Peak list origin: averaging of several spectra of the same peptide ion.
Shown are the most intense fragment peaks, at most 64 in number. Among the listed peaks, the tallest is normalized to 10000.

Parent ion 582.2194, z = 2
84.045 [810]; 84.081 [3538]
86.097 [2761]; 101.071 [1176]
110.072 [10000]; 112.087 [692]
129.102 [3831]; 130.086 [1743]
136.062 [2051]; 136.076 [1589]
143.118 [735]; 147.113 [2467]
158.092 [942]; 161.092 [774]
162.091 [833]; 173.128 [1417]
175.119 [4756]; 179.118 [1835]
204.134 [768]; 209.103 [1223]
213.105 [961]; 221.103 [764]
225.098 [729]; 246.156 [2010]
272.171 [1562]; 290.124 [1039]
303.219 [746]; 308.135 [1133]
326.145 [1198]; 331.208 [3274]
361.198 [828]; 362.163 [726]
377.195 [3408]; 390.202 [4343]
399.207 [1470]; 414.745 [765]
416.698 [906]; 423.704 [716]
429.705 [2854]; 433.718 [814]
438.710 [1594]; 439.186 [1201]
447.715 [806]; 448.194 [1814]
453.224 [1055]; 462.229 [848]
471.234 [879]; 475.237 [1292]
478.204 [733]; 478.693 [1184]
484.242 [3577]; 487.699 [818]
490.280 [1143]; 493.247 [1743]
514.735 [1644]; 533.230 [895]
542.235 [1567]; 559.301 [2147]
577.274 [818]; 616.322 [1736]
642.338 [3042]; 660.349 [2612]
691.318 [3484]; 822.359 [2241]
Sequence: TS[Phospho]HTS[Phospho]IMAR
Confidence in the match: 50%
Could also be: T[Phospho]SHTS[Phospho]IMAR [30%]; TS[Phospho]HT[Phospho]SIMAR [10%]
Peak annotations, assuming the first: 86.097 is Imm-L/I, 110.072 is Imm-H, 112.087 is Imm-R-NH3, 158.092 is y1-NH3, 175.119 is y1, 246.156 is y2, 308.135 is b3-H3PO4, 377.195 is y3, 399.207 is y7-H3PO4++, 439.186 is y7-H2O++, 448.194 is y7++, 490.280 is y4, 533.230 is precursor-H3PO4++, 559.301 is y5-H3PO4, 660.349 is y6-H3PO4

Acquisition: Derived from Escherichia coli. The method of fragmentation was HCD.